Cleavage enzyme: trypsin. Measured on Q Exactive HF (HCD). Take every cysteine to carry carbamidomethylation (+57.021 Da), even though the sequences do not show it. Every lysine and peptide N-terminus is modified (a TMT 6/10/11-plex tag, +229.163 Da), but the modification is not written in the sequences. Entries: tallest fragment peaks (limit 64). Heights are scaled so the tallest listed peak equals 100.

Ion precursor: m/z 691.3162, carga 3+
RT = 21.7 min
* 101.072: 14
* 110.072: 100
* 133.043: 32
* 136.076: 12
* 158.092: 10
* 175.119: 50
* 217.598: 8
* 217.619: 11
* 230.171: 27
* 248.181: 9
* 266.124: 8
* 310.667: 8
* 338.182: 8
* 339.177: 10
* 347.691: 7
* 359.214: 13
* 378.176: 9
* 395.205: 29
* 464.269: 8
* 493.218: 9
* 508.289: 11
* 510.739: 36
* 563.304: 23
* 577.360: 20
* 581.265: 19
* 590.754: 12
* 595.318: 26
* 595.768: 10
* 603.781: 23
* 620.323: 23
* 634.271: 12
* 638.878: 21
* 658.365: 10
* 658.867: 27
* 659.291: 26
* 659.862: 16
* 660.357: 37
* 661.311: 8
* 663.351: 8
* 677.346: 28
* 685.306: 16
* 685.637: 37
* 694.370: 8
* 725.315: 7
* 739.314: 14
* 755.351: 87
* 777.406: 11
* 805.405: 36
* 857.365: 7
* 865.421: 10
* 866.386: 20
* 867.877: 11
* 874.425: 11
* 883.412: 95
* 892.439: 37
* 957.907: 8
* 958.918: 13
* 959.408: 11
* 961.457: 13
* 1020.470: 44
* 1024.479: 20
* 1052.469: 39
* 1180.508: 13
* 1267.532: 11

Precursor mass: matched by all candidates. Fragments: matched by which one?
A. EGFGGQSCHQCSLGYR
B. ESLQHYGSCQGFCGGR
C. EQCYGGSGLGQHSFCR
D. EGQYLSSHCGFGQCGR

Best fit: A
Matched b and y fragment ions: 25 for A, 3 for B, 3 for C and 3 for D.

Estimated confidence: almost certain, 99%
Peak annotations: 101.072: Q immonium | 110.072: H immonium | 133.043: C(cam) immonium | 136.076: Y immonium | 158.092: y1-NH3 | 175.119: y1 | 230.171: cleaved tag | 266.124: int. HQ | 338.182: y2 | 359.214: b1 | 378.176: y6++ | 395.205: y3 | 508.289: y4 | 510.739: y8++ | 563.304: b3 | 590.754: y9++ | 595.318: y5 | 620.323: b4 | 634.271: y10++ | 659.291: b10++ | 677.346: b5 | 685.306: precursor-H2O+++ | 685.637: precursor-NH3+++ | 739.314: b11++ | 755.351: y6 | 777.406: a6 | 805.405: b6 | 857.365: y15++ | 866.386: y7-NH3 | 867.877: b14++ | 874.425: b7-H2O | 883.412: y7 | 892.439: b7 | 1020.470: y8 | 1024.479: a8 | 1052.469: b8 | 1180.508: y9 | 1267.532: y10